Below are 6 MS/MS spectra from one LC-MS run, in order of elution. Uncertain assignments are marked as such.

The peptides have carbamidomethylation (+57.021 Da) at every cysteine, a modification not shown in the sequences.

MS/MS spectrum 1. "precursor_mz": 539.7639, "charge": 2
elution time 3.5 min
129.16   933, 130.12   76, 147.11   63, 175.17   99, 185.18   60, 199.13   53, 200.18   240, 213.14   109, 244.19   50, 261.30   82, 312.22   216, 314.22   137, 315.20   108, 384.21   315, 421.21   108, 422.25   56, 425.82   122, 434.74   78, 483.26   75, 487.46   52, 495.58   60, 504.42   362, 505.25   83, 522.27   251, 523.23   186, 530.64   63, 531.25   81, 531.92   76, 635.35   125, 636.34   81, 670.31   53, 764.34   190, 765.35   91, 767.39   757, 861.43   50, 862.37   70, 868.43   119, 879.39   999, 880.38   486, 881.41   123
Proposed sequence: AKDQ(deam)LTCNK
Match probability: 0.90
Close rivals: AKDQLTCN(deam)K 0.05
The doubt is over which residue is modified.
Fragment annotation under the best match:
129.16 → y1-18
147.11 → y1
200.18 → b2
244.19 → y2-17
261.30 → y2
315.20 → b3
421.21 → y3
504.42 → y8^2
522.27 → y4
635.35 → y5
764.34 → y6
765.35 → y6 13C
861.43 → y7-18
862.37 → y7-17
879.39 → y7
880.38 → y7 13C

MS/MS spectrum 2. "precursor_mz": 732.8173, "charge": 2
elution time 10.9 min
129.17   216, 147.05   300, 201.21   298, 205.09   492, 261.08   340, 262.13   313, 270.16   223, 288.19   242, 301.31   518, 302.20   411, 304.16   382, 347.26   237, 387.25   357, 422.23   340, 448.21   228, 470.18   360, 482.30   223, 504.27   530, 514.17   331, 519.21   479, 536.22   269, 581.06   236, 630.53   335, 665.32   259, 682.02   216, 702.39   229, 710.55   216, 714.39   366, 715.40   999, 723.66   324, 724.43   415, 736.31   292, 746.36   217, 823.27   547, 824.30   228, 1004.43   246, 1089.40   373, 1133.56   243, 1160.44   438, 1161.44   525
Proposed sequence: AEMEEENASNVNK
Match probability: 0.90
Fragment annotation:
129.17 → y1-18
147.05 → y1
201.21 → b2
261.08 → y2
304.16 → a3
723.66 → prec-18^2
746.36 → y7
1004.43 → y9
1133.56 → y10

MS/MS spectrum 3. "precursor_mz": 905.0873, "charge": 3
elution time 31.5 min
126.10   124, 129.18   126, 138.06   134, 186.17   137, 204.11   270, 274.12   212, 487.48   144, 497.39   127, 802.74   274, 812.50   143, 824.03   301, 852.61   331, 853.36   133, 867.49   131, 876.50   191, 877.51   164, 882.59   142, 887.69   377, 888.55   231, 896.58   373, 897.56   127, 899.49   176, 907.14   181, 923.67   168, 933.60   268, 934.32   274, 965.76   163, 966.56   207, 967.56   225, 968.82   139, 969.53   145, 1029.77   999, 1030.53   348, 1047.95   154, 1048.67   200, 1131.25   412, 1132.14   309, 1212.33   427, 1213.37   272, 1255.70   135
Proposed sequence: unassigned

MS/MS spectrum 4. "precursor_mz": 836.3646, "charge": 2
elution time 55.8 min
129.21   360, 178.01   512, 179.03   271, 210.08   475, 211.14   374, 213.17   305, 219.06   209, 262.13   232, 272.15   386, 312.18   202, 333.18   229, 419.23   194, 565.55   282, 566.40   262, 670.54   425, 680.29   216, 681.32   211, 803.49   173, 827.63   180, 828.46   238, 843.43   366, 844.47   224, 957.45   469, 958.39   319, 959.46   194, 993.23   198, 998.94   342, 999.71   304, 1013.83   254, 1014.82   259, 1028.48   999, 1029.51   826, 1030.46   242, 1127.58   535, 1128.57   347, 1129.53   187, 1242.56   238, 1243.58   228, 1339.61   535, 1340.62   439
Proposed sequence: CGN(deam)PDVANYNFFPR
Match probability: 0.85
Fragment annotation:
272.15 → y2
333.18 → b3
419.23 → y3
670.54 → y11^2
680.29 → y5
827.63 → prec-18^2
843.43 → y6
844.47 → y6 13C
957.45 → y7
958.39 → y7 13C
1028.48 → y8
1029.51 → y8 13C
1127.58 → y9
1128.57 → y9 13C
1242.56 → y10
1243.58 → y10 13C
1339.61 → y11
1340.62 → y11 13C

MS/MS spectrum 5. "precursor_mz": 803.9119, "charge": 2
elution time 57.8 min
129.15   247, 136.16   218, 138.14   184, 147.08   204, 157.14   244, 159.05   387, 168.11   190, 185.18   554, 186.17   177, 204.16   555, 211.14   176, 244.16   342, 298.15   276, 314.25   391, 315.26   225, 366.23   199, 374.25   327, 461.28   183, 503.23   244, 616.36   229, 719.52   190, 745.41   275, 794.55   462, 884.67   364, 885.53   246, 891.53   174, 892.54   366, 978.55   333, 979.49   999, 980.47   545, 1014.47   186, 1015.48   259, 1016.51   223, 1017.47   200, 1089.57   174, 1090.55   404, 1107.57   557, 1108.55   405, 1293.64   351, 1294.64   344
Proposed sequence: IAQ(deam)WQSFQ(deam)LEGGLK
Match probability: 0.95
Fragment annotation:
129.15 → y1-18
147.08 → y1
157.14 → a2
159.05 → imm. W
168.11 → b2-17
185.18 → b2
314.25 → b3
374.25 → y4
503.23 → y5
616.36 → y6
745.41 → y7
794.55 → prec-18^2
892.54 → y8
979.49 → y9
980.47 → y9 13C
1089.57 → y10-18
1090.55 → y10-17
1107.57 → y10
1108.55 → y10 13C
1293.64 → y11
1294.64 → y11 13C

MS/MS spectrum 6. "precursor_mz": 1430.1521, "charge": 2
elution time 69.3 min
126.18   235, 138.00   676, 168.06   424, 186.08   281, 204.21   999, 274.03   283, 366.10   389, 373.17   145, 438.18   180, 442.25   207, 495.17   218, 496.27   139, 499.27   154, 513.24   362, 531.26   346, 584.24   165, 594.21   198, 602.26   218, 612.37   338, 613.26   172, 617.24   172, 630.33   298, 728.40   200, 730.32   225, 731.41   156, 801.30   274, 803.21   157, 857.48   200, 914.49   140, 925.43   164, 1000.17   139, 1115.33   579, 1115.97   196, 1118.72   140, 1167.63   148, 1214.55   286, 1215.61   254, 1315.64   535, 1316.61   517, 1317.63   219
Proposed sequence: MGPSSAVPGDSMQLAITGGN(deam)EEGFFTTR selected as M+1
Match probability: 0.60
Close rivals: MGPSSAVPGDSMQ(deam)LAITGGNEEGFFTTR selected as M+1 0.30
Fragment annotation under the best match:
373.17 → b4
442.25 → b5-18
513.24 → b6-18
531.26 → b6
602.26 → a7
612.37 → b7-18
613.26 → b7-18 13C
630.33 → b7
728.40 → y6
857.48 → y7
1115.33 → y21^2
1215.61 → y11

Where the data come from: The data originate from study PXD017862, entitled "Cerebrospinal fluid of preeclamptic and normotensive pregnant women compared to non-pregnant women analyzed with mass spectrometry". The sample was obtained from Homo sapiens. The study asks whether pregnancy-related proteins in cerebrospinal fluid are associated with preeclampsia. CSF collected at spinal anesthesia from preeclamptic women, normotensive pregnant women and non-pregnant women was compared by label-free proteomics. CSF (1 mL) taken before anesthetic administration, centrifuged within one hour, stored at -80 °C; label-free LC-MS/MS on an Orbitrap Fusion Lumos. Experimental condition: material: cerebrospinal fluid. Proteins were cut into peptides with trypsin. Instrument = Orbitrap Fusion Lumos; fragmentation = HCD. Expect fragment mass errors of up to 0.5 m/z.